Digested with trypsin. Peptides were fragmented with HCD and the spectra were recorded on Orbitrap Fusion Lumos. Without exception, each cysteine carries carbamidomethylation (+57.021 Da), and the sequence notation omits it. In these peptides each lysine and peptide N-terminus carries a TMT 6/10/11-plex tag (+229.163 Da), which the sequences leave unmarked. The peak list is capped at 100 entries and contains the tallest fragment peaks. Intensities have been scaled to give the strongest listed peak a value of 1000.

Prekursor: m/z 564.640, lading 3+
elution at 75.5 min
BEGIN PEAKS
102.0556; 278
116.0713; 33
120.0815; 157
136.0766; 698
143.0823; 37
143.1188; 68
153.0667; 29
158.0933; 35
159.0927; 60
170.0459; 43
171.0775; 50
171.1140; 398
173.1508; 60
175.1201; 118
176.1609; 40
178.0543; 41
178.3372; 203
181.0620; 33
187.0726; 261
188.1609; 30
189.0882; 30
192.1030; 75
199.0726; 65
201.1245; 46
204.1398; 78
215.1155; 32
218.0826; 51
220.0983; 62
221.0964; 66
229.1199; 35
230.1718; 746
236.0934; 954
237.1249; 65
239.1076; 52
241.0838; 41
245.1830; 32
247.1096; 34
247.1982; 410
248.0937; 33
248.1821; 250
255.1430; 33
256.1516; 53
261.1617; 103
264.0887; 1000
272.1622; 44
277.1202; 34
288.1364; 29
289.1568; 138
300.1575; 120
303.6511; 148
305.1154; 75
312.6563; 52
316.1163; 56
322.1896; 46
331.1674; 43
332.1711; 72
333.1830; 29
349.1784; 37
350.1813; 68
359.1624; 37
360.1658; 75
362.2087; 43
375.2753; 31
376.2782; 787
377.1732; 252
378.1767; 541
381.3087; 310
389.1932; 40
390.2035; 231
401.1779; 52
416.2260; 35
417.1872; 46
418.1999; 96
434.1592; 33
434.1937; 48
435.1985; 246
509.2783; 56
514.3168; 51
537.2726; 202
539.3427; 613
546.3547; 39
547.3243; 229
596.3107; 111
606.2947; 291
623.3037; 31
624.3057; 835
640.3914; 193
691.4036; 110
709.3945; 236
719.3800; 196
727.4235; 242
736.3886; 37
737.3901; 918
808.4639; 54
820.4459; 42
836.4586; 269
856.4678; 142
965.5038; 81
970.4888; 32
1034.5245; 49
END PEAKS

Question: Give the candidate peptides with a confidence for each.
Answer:
- CFSLVESTYK 99%

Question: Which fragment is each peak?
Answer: [(737.3901, "b4"), (624.3057, "b3"), (376.2782, "y1"), (230.1718, "cleaved tag"), (136.0766, "Y immonium"), (539.3427, "y2"), (606.2947, "b3-H2O"), (102.0556, "E immonium"), (836.4586, "b5"), (727.4235, "y4"), (709.3945, "a4"), (390.2035, "b1"), (537.2726, "b2"), (719.3800, "b4-H2O"), (640.3914, "y3"), (120.0815, "F immonium"), (856.4678, "y5"), (596.3107, "a3"), (965.5038, "b6"), (509.2783, "a2"), (808.4639, "a5"), (1034.5245, "b7-H2O"), (362.2087, "a1")]

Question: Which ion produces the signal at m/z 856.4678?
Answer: At m/z 856.4678: y5, corresponding to the last 5 residues (ESTYK), charge 1+.